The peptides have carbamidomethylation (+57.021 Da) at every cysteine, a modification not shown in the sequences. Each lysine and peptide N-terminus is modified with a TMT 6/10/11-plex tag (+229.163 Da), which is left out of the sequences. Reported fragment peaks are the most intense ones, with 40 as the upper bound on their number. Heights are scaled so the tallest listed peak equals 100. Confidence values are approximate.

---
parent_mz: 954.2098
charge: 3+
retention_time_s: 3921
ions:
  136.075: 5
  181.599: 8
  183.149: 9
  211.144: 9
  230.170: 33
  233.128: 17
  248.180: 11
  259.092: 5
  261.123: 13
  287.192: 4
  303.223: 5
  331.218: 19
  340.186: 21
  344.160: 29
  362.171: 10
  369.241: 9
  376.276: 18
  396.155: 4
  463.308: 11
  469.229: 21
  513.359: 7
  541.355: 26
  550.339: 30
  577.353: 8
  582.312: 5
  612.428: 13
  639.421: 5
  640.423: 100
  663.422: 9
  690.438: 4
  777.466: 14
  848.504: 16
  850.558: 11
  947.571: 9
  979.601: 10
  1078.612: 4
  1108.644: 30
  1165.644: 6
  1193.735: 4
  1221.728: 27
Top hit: TPIVPLEELPYTLSMVANISSK
Assignment confidence: 99%
Chemical formula: C125[13C]8H220N26[15N]2O38S
Calculated mass: 2859.6073 Da
Precursor mass error: +0.1 ppm
Matched intensity: 91%
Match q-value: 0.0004
Protein: von Willebrand factor A domain-containing protein 5A (Vwa5al1, D4A1U8)
Precursor neutral mass: 2859.608 Da
Identified fragments: {"136.075": "immonium Y", "183.149": "internal PI-28", "211.144": "internal PI", "230.170": "tag ion", "233.128": "internal PY-28", "259.092": "internal EE", "261.123": "internal PY", "303.223": "a1", "331.218": "b1", "340.186": "internal PLE", "344.160": "internal PYT-18", "362.171": "internal PYT", "376.276": "y1", "463.308": "y2", "469.229": "internal PLEE", "513.359": "a3", "541.355": "b3", "550.339": "y3", "582.312": "internal PLEEL", "612.428": "a4", "640.423": "b4", "663.422": "y4", "777.466": "y5", "848.504": "y6", "850.558": "b6", "947.571": "y7", "979.601": "b7", "1078.612": "y8", "1108.644": "b8", "1165.644": "y9", "1193.735": "a9", "1221.728": "b9"}

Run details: Taxonomy: Rattus norvegicus. Recorded for this sample: material: whole brain. The digest was prepared with trypsin. Recorded with HCD fragmentation (instrument: Orbitrap Fusion).